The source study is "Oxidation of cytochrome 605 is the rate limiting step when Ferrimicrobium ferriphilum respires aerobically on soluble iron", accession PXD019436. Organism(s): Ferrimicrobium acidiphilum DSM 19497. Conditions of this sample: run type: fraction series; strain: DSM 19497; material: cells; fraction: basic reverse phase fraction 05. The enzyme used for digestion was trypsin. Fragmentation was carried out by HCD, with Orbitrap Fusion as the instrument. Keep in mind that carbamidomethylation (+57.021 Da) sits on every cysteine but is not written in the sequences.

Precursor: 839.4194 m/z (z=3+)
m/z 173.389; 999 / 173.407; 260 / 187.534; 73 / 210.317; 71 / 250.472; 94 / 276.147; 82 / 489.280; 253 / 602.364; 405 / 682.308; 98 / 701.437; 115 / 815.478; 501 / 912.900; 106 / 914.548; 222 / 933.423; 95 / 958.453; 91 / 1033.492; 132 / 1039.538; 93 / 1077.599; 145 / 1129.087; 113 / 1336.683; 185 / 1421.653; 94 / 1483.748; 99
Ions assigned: y4 = 489.280; y5 +L = 602.364; y6 +V = 701.437; y7 +N = 815.478; y8 +V = 914.548; y9 +Y = 1077.599; y12 +GDS = 1336.683; y13 +F = 1483.748; b10 = 1033.492; b7-H2O = 682.308; b14-H2O = 1421.653
First choice: SQTTGPQYGIFGDSYVNVLSLNR 90%
PTMs: none | Molecular formula: C111H170N30O37 | Precursor mass error: +0.8 ppm | Intensity explained: 52% | Taxon: Ferrimicrobium acidiphilum | Neutral mass: 2515.236 Da | Residues whose order the peaks leave open: S1-I10, G12-S14, S20-R23